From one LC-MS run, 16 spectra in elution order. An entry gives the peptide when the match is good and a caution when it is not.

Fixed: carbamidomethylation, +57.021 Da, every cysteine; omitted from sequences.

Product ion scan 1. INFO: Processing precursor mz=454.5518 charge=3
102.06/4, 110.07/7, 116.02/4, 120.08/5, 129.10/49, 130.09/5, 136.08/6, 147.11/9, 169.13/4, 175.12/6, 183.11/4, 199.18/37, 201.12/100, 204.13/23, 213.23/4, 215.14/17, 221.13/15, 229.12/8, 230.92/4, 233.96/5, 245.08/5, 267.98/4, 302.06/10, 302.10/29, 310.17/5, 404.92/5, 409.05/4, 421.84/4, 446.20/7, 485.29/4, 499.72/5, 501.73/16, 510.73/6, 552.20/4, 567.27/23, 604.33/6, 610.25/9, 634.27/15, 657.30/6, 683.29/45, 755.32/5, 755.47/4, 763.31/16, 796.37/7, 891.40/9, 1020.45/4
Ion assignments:
102.06  imm. E
129.10  y(1)-H2O
130.09  y(1)-NH3
147.11  y(1)
201.12  a(2)
204.13  y(2)
229.12  b(2)
245.08  int(ED)
446.20  y(8)^2+
501.73  y(9)-H2O^2+
510.73  y(9)^2+
567.27  y(10)^2+
634.27  y(6)
763.31  y(7)
891.40  y(8)
1020.45  y(9)
Sequences that fit:
1) DLLEKEGEEDGK (confidence 0.99)
Modifications: none
Bond coverage: 7 of 11
Measured neutral mass: 1360.634 Da

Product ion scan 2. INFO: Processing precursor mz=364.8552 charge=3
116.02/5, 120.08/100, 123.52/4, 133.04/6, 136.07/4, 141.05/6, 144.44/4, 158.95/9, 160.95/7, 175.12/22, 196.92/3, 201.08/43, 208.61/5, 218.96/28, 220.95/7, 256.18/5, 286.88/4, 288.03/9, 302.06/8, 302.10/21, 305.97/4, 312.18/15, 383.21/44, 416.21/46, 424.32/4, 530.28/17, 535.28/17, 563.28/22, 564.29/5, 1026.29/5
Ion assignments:
120.08  b(2)-NH3^2+
133.04  imm. C(cam)
175.12  y(1)
208.61  b(3)^2+
256.18  b(2)
312.18  y(2)
383.21  y(3)
416.21  b(3)
530.28  y(4)
535.28  a(4)
563.28  b(4)
Sequences that fit:
1) RVCFFAHR (confidence 0.99)
Modifications: only the fixed ones
Bond coverage: 6 of 7
Measured neutral mass: 1091.544 Da

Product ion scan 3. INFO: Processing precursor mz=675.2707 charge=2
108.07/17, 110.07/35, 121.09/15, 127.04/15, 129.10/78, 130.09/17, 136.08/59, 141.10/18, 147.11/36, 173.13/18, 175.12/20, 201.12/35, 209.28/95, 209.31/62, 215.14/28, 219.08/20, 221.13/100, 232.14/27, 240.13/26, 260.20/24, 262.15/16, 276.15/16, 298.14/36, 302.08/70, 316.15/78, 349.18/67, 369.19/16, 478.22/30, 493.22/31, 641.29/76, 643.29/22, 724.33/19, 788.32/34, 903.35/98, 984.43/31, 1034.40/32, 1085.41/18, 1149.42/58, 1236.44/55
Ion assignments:
136.08  imm. Y
173.13  a(2)
175.12  y(1)
201.12  b(2)
262.15  y(2)
298.14  b(3)-H2O
316.15  b(3)
349.18  y(3)
478.22  y(4)
641.29  y(5)
724.33  y(6)-CH4SO
788.32  y(6)
903.35  y(7)
1034.40  y(8)
1149.42  y(9)
1236.44  y(10)
Sequences that fit:
1) LSDMDM[+15.9949]YESSR (confidence 0.99)
Modifications: oxidation on M6
Bond coverage: 10 of 10
Measured neutral mass: 1348.527 Da

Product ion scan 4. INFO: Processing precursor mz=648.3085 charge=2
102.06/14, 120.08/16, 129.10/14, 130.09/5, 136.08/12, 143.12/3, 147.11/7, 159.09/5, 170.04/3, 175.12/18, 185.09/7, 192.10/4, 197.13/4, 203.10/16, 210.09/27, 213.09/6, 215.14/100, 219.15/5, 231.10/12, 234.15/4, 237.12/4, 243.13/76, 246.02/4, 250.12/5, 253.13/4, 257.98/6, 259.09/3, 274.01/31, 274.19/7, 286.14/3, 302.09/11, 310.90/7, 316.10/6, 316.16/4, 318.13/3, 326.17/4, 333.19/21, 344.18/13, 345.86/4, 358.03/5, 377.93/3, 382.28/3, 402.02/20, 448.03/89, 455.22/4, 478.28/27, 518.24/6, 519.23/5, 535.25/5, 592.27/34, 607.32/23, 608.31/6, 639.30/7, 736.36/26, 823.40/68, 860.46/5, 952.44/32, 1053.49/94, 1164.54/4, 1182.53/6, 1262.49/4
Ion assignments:
102.06  imm. E
120.08  imm. F
175.12  y(1)
203.10  int(ET-CO)
213.09  int(ET-H2O)
215.14  a(2)
231.10  int(ET)
243.13  b(2)
274.19  y(2)
318.13  int(TES)
326.17  b(3)-H2O
344.18  b(3)
455.22  b(4)-H2O
478.28  y(4)
518.24  y(9)-H2O^2+
607.32  y(5)
639.30  parent-H2O^2+
736.36  y(6)
823.40  y(7)
952.44  y(8)
1053.49  y(9)
1182.53  y(10)
Sequences that fit:
1) LETESEEGFVR (confidence 0.99)
Modifications: none
Bond coverage: 9 of 10
Measured neutral mass: 1294.602 Da

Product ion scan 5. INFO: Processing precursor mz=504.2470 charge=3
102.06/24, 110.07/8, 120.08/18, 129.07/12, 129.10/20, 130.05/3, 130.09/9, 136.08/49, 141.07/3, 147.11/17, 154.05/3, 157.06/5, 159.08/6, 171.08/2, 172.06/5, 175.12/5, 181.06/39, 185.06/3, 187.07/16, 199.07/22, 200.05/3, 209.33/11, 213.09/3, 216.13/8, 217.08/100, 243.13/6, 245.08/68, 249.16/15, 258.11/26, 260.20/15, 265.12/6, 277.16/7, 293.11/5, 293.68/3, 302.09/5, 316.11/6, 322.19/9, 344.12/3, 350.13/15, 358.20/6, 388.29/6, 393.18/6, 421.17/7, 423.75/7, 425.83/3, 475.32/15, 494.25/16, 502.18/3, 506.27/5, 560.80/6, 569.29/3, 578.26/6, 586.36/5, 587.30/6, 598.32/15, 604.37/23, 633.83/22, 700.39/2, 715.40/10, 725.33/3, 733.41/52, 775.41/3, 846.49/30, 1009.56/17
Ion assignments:
102.06  imm. E
129.07  int(AG)
129.10  y(1)-H2O
130.09  y(1)-NH3
136.08  imm. Y
147.11  y(1)
159.08  int(GE-CO)
187.07  int(GE)
216.13  int(SK)
217.08  a(2)
243.13  int(LE)
245.08  b(2)
249.16  int(YL-CO)
258.11  int(EAG)
260.20  y(2)
265.12  int(EY-CO)
277.16  int(YL)
293.11  int(EY)
293.68  y(5)-H2O^2+
316.11  b(3)
350.13  int(GEY)
358.20  y(6)-H2O^2+
388.29  y(3)
421.17  int(AGEY)
423.75  y(7)^2+
475.32  y(4)
502.18  b(5)
560.80  y(9)-H2O^2+
586.36  y(5)-H2O
598.32  y(10)^2+
604.37  y(5)
633.83  y(11)^2+
715.40  y(6)-H2O
733.41  y(6)
846.49  y(7)
1009.56  y(8)
Sequences that fit:
1) DEAGEYLEESKLK (confidence 0.99)
Modifications: none
Bond coverage: 10 of 12
Measured neutral mass: 1509.719 Da

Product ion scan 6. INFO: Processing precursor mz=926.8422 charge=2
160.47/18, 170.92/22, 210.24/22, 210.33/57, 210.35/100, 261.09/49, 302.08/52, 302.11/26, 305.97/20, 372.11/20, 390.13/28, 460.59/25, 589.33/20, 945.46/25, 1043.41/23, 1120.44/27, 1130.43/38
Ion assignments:
261.09  b(2)
390.13  b(3)
1043.41  y(9)
1130.43  y(10)
Sequences that fit:
1) EMEMAMSGEDTMTDM[+15.9949]K (confidence 0.50)
2) EMEMAMSGEDTM[+15.9949]TDMK (confidence 0.40)
Measured neutral mass: 1851.670 Da

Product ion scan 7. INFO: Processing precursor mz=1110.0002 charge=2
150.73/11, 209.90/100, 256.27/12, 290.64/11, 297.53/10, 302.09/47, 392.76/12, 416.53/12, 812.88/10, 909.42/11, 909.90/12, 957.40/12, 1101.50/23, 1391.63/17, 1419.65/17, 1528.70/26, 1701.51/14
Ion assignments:
909.42  y(16)^2+
957.40  b(9)
1101.50  parent-NH3^2+
1391.63  y(12)
1528.70  y(13)
Sequences that fit:
1) TNSVSAMHEDDTSELQEVAR (confidence 0.60)
Measured neutral mass: 2217.986 Da

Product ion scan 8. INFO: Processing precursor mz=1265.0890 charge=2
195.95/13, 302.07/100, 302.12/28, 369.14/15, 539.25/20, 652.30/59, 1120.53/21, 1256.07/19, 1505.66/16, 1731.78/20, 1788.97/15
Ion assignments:
369.14  b(3)-NH3
539.25  b(5)-NH3
652.30  y(6)
1120.53  y(10)
1256.07  parent-H2O^2+
1505.66  y(13)
1731.78  y(15)
Sequences that fit:
1) QEQLGLEPEQQEPELEPSSSM[+15.9949]K (confidence 0.60)
Measured neutral mass: 2528.163 Da

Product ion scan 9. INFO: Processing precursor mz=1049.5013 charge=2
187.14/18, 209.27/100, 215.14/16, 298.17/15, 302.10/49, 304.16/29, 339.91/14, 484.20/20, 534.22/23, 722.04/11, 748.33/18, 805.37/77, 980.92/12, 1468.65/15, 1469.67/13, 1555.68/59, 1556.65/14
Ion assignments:
187.14  a(2)
215.14  b(2)
298.17  b(3)-H2O
304.16  y(2)
534.22  y(4)
748.33  y(6)
805.37  y(7)
1468.65  y(13)
1555.68  y(14)
Sequences that fit:
1) TLTNLSSGYENIGTLDDER (confidence 0.90)
Modifications: none
Bond coverage: 7 of 18
Measured neutral mass: 2096.988 Da

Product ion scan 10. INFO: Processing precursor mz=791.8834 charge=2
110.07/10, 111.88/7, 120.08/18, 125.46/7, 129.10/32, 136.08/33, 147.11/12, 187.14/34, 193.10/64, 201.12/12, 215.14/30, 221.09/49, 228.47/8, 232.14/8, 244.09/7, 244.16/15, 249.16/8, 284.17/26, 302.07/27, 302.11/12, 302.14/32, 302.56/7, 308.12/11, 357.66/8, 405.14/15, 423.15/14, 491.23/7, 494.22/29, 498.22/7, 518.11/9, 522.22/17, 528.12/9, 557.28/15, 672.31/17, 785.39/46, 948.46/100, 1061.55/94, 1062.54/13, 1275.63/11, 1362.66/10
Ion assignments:
110.07  imm. H
129.10  y(1)-H2O
136.08  imm. Y
147.11  y(1)
193.10  a(2)
221.09  b(2)
284.17  y(2)
302.14  int(SDV)
308.12  b(3)
405.14  b(4)-H2O
423.15  b(4)
494.22  a(5)
522.22  b(5)
557.28  y(4)
672.31  y(5)
785.39  y(6)
948.46  y(7)
1061.55  y(8)
1275.63  y(10)
1362.66  y(11)
Sequences that fit:
1) GYSDVLYLDCLHK (confidence 0.99)
Modifications: only the fixed ones
Bond coverage: 10 of 12
Measured neutral mass: 1581.752 Da

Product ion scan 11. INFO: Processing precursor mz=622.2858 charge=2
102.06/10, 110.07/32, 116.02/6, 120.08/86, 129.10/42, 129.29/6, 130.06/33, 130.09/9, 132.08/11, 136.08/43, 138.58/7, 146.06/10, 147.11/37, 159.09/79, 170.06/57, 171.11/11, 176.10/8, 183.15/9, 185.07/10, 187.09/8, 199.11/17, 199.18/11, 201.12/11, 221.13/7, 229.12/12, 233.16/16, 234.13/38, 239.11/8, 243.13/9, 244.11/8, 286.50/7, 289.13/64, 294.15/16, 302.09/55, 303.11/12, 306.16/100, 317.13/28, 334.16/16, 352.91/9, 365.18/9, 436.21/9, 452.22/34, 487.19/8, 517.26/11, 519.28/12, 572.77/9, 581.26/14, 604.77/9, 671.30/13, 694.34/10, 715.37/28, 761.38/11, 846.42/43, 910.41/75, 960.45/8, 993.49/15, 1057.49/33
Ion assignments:
102.06  imm. E
120.08  imm. F
129.10  y(1)-H2O
130.09  y(1)-NH3
147.11  y(1)
159.09  imm. W
294.15  y(2)
306.16  a(2)
334.16  b(2)
365.18  y(3)
452.22  y(4)
581.26  y(5)
694.34  y(6)
846.42  y(8)-CH4SO
910.41  y(8)
993.49  y(9)-CH4SO
1057.49  y(9)
Sequences that fit:
1) WFTDLESAM[+15.9949]K (confidence 0.99)
Modifications: oxidation on M9
Bond coverage: 8 of 9
Measured neutral mass: 1242.557 Da

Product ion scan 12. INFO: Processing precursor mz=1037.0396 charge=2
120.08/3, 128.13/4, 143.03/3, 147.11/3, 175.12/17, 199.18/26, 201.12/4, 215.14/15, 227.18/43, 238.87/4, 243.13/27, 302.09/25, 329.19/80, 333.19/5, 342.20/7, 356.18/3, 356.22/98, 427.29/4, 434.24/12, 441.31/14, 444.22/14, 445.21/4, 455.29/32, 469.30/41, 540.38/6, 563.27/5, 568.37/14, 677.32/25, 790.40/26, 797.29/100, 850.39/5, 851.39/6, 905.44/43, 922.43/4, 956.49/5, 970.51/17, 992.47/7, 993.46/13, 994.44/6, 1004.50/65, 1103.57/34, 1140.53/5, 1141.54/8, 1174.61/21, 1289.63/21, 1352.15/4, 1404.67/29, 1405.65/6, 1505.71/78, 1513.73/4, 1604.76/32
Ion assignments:
175.12  y(1)
199.18  a(2)
201.12  int(VT)
215.14  int(LE-CO)
227.18  b(2)
243.13  int(LE)
333.19  y(3)
342.20  int(EIV)
356.22  b(3)
434.24  y(4)
441.31  a(4)
455.29  int(LEIV)
469.30  b(4)
540.38  a(5)
563.27  y(5)
568.37  b(5)
677.32  y(6)
790.40  y(7)
905.44  y(8)
970.51  b(9)
1004.50  y(9)
1103.57  y(10)
1174.61  y(11)
1289.63  y(12)
1404.67  y(13)
1505.71  y(14)
1604.76  y(15)
Sequences that fit:
1) LLEIVTDDAVVDINETGTR (confidence 0.99)
Modifications: none
Bond coverage: 16 of 18
Measured neutral mass: 2072.065 Da

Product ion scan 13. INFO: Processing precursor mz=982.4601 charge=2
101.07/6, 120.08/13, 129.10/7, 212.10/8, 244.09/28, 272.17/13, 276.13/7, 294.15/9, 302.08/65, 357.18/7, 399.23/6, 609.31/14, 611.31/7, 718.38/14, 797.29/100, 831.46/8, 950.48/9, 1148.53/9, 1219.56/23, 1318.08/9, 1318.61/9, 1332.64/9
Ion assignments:
101.07  imm. Q
129.10  y(1)-H2O
244.09  b(3)
357.18  b(4)
1148.53  y(9)
1219.56  y(10)
1332.64  y(11)
Sequences that fit:
1) DGALQM[+15.9949]LATNIEYDEHK (confidence 0.90)
Modifications: oxidation on M6
Bond coverage: 5 of 16
Measured neutral mass: 1962.906 Da

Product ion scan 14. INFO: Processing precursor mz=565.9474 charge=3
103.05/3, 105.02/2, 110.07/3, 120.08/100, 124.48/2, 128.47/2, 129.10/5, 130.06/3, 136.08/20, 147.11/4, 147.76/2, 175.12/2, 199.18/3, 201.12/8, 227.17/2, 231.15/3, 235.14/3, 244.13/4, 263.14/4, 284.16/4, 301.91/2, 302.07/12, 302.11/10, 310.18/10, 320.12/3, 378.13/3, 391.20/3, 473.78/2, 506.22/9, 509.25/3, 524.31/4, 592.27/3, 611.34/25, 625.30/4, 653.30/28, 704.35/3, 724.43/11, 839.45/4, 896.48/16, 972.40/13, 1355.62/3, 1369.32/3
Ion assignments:
120.08  imm. F
129.10  y(1)-H2O
136.08  imm. Y
147.11  y(1)
201.12  int(IS)
244.13  b(2)
310.18  y(2)
320.12  int(FGD)
378.13  int(DDF)
506.22  b(4)
524.31  y(4)
611.34  y(5)
653.30  b(5)
724.43  y(6)
839.45  y(7)
896.48  y(8)
972.40  b(8)
Sequences that fit:
1) KDDFFFGDISTLYK (confidence 0.99)
Modifications: none
Bond coverage: 10 of 13
Taxon: Arabidopsis thaliana
Measured neutral mass: 1694.820 Da

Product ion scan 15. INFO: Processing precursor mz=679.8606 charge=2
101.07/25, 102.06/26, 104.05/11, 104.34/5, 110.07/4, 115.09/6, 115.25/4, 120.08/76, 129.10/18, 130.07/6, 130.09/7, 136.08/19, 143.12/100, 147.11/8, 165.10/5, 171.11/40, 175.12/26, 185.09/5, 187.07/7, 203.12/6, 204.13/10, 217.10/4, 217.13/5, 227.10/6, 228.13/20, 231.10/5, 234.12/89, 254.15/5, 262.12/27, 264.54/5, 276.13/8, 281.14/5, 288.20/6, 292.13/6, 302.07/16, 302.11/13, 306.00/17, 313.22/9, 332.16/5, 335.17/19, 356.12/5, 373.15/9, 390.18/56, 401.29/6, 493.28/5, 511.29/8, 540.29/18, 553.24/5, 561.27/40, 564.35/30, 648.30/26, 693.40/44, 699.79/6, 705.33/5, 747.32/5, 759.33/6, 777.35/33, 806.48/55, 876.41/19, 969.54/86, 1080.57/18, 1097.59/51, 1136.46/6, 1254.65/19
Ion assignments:
101.07  imm. Q
102.06  imm. E
120.08  imm. F
136.08  imm. Y
175.12  y(1)
234.12  a(2)
262.12  b(2)
276.13  int(FQ)
288.20  y(2)
292.13  int(QY)
373.15  b(3)-NH3
390.18  b(3)
401.29  y(3)
540.29  y(8)-H2O^2+
553.24  b(4)
564.35  y(4)
648.30  b(5)-H2O
693.40  y(5)
777.35  b(6)-H2O
806.48  y(6)
969.54  y(7)
1080.57  y(8)-NH3
1097.59  y(8)
Sequences that fit:
1) NFQYIEYLLR (confidence 0.99)
Modifications: none
Bond coverage: 8 of 9
Taxon: Arabidopsis thaliana
Measured neutral mass: 1357.707 Da

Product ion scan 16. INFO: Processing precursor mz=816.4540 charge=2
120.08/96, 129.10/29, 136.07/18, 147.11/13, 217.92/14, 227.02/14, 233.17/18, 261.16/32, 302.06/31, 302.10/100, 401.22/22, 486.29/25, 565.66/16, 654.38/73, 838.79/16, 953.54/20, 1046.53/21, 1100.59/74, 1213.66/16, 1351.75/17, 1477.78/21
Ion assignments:
120.08  imm. F
129.10  y(1)-H2O
147.11  y(1)
233.17  a(2)
261.16  b(2)
401.22  b(4)-H2O
486.29  y(4)
654.38  y(6)
1100.59  y(10)
Sequences that fit:
1) FLSAIFADIPAPELK (confidence 0.90)
Modifications: none
Bond coverage: 5 of 14
Measured neutral mass: 1630.893 Da

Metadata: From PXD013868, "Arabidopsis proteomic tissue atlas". The sample was obtained from Arabidopsis thaliana. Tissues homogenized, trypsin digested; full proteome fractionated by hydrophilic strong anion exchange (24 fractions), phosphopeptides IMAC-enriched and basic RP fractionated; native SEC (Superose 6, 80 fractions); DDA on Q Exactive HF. Sample conditions: strain: Columbia-0; genotype: wild type. The peptides result from digestion with trypsin. How were the spectra acquired? On Q Exactive HF, using HCD.